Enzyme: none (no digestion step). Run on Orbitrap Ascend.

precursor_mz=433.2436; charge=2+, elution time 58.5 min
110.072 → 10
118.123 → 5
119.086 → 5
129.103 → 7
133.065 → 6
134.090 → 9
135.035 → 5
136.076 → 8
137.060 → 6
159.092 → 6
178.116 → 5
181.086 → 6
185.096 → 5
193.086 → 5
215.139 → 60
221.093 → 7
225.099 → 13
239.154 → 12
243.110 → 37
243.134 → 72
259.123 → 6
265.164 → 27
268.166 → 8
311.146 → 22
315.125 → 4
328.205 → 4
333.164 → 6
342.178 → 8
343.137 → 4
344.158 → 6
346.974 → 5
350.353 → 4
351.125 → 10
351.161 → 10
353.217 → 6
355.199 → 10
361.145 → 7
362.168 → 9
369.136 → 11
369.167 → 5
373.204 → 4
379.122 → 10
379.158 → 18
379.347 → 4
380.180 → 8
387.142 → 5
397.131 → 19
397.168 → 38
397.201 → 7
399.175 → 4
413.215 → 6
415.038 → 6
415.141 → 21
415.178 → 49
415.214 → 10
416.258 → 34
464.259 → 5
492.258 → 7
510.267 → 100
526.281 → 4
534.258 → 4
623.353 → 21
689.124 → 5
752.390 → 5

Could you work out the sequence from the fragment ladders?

With m/z 433.2436 and charge 2+, the precursor has a neutral mass of 864.473 Da.

y series from the C-terminal end, starting value H2O + H+ (19.018):
y2 243.110: +224.092 = maybe H + S; order not shown
y3 342.178: +99.068 = V
y4 413.215: +71.037 = A
y5 510.267: +97.052 = P
y6 623.353: +113.086 = L/I
y7 752.390: +129.037 = E
Last y -> MH+ (whole peptide): 113.09 = L/I

These steps get as far as LELPAV<gap 224.092>, leaving the gaps open. L stands for leucine or isoleucine, which have the same mass.

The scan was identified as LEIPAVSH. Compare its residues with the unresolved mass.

- SH: calculated 224.091, observed 224.092
Calculated mass 864.471 Da; observed 864.473 Da.

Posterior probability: 0.99
Fragment matches: 243.110: y2; 342.178: y3; 413.215: y4; 510.267: y5; 623.353: y6; 752.390: y7; 243.134: b2; 225.099: y2-H2O; 492.258: y5-H2O; 215.139: a2; 268.166: internal PAV; 355.199: internal PAVS; 110.072: imm H